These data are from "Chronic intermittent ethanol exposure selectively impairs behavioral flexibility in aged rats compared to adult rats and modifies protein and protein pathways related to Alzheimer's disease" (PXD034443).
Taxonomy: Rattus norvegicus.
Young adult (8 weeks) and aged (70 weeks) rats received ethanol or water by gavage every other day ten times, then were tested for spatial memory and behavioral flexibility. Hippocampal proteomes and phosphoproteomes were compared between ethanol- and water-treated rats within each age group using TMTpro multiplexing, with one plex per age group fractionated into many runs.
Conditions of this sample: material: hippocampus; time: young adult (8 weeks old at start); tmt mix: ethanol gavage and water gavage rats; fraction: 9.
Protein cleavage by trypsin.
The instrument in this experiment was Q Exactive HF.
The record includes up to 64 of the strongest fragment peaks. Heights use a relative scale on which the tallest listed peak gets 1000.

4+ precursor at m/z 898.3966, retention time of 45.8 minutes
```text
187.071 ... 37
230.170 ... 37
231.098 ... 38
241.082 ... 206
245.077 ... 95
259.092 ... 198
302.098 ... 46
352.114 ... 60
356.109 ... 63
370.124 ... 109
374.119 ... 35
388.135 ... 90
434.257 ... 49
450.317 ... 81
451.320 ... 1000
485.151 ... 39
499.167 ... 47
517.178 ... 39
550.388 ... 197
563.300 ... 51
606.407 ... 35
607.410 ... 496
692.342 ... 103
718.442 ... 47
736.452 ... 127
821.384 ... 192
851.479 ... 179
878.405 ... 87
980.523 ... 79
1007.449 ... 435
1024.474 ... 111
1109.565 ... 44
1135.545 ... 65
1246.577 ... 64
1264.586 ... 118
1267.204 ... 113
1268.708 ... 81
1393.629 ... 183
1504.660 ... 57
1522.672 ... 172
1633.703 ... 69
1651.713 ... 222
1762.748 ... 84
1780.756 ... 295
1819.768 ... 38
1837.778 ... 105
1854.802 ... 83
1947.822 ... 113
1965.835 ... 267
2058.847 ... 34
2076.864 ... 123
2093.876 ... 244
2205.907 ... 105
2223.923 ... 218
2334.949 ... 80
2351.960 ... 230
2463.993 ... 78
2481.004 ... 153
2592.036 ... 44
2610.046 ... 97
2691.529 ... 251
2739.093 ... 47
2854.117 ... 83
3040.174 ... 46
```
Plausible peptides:
- EEEEGEK[TMTpro]EEEEEGQEEEEEEDEGVK[TMTpro], 99%
Elemental formula: C133[13C]14H226N30[15N]4O69 | Precursor error: +0.0 ppm | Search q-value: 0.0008 | Protein match: Neurofilament medium polypeptide (Nefm, P12839) | Organism: Rattus norvegicus | Precursor neutral mass: 3589.557 Da | Residues whose order the peaks leave open: G5-K7
Peak assignments: 451.320 y1 | 550.388 y2 | 607.410 y3 | 736.452 y4 | 851.479 y5 | 980.523 y6 | 1109.565 y7 | 259.092 b2 | 388.135 b3 | 517.178 b4 | 1135.545 b7 | 1264.586 b8 | 1393.629 b9 | 1522.672 b10 | 1651.713 b11 | 1780.756 b12 | 1837.778 b13 | 1965.835 b14 | 2223.923 b16 | 718.442 y4-H2O | 241.082 b2-H2O | 370.124 b3-H2O | 499.167 b4-H2O | 1246.577 b8-H2O | 1504.660 b10-H2O | 1633.703 b11-H2O | 1762.748 b12-H2O | 1819.768 b13-H2O | 1947.822 b14-H2O | 2076.864 b15-H2O | 2205.907 b16-H2O | 2334.949 b17-H2O | 2463.993 b18-H2O | 231.098 a2 | 187.071 internal EG | 245.077 internal ED | 302.098 internal DEG | 356.109 internal EED-H2O | 374.119 internal EED